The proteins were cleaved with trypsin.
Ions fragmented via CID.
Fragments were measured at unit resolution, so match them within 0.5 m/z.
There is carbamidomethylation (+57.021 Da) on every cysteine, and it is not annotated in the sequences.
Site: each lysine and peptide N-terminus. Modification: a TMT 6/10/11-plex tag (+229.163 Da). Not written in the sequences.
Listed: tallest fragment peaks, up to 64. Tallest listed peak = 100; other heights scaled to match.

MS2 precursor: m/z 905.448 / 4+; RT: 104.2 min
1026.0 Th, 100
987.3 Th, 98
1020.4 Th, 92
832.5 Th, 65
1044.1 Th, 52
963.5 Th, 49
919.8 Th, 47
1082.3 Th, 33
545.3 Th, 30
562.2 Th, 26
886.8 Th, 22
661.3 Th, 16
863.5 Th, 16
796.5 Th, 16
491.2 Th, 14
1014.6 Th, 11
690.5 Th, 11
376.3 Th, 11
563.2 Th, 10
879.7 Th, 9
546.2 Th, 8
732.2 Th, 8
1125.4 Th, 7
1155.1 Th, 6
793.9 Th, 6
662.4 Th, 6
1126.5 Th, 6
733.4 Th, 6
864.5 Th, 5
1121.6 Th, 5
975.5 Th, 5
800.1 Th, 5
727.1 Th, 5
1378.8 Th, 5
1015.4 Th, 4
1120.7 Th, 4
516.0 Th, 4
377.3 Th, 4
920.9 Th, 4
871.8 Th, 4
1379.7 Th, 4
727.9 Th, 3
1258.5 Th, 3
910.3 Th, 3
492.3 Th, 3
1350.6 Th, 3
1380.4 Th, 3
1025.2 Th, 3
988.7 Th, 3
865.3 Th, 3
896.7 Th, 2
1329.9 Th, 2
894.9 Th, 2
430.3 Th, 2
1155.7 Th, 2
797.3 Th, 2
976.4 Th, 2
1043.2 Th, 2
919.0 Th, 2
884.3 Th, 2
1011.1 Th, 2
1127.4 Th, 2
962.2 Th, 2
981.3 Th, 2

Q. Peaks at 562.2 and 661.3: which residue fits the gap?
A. Gap 99.1: valine (V), residue mass 99.1.

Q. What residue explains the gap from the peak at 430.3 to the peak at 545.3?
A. Gap 115.0: aspartate (D), residue mass 115.0.

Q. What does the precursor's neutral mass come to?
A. By the relation M = (m/z − 1.00728) × 4, M is 3617.763 Da.

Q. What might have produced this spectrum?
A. AEDAREEGYEPDKTEAEDYVMAVADK
Posterior probability: 99%

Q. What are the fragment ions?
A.
376.3: y1
377.3: y1 iso1
430.3: b2
491.2: y2
492.3: y2 iso1
545.3: b3
546.2: b3 iso1
562.2: y3
563.2: y3 iso1
661.3: y4
662.4: y4 iso1
690.5: b10++
732.2: y5
796.5: b12++
832.5: b18+++
863.5: y6
864.5: y6 iso1
884.3: b6-NH3
886.8: b19+++
919.8: b20+++
963.5: b21+++
1014.6: y14++
1026.0: b14++
1120.7: y16++
1378.8: b20++

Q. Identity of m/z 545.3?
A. You are looking at b3 at m/z 545.3, which corresponds to the first 3 residues (AED), charge 1+.

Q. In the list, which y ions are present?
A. y1, y2, y3, y4, y5, y6, y14 and y16.